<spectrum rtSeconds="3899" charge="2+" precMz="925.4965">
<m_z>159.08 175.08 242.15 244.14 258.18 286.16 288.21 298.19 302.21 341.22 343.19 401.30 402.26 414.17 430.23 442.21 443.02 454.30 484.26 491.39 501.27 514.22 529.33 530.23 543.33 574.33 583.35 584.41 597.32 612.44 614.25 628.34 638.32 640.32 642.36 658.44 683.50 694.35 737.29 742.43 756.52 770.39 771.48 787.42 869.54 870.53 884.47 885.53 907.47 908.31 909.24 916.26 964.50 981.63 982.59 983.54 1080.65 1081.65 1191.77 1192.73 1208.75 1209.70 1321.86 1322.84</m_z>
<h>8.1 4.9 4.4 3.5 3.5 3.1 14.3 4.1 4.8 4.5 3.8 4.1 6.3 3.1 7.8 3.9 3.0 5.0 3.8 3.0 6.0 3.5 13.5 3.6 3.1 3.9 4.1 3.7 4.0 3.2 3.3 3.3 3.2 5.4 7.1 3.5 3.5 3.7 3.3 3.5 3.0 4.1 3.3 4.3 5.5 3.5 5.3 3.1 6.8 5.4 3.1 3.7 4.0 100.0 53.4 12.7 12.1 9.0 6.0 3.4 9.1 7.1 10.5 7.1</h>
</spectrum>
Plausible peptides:
1. GADWVIQVPPPSVTDLR (0.99)
Mods: none
Calculated mass: 1848.9734 Da
Explained intensity: 70%
Protein match: AAA+ ATPase domain-containing protein (Tb06.2N9.620, Q584X8)
Protein's organism: Trypanosoma brucei
Measured neutral mass: 1848.978 Da
Matched peaks:
159.08: imm W
175.08: y1
244.14: b3
288.21: y2
402.26: a4
430.23: b4
491.39: y9++
501.27: a5
529.33: b5
530.23: b5 iso1
642.36: b6
742.43: a7
770.39: b7
787.42: y7
869.54: b8
870.53: b8 iso1
884.47: y8
885.53: y8 iso1
964.50: y9-NH3
981.63: y9
982.59: y9 iso1
1080.65: y10
1081.65: y10 iso1
1191.77: y11-NH3
1192.73: y11-NH3 iso1
1208.75: y11
1209.70: y11 iso1
1321.86: y12
1322.84: y12 iso1

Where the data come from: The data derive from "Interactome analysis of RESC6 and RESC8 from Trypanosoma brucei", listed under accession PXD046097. The origin of the sample is Trypanosoma brucei. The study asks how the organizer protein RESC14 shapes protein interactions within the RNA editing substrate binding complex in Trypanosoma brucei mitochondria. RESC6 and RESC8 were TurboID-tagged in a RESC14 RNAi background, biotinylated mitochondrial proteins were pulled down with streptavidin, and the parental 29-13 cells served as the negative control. Recorded for this sample: strain: procyclic form 29-13; material: mitochondrial extract; extract: streptavidin pulldown of biotinylated proteins; genotype: RESC6-TurboID, RESC14 RNAi. Proteins were proteolysed with trypsin. Recorded with HCD fragmentation (instrument: Orbitrap Fusion Lumos). MS2 resolution: low (0.5 m/z tolerance).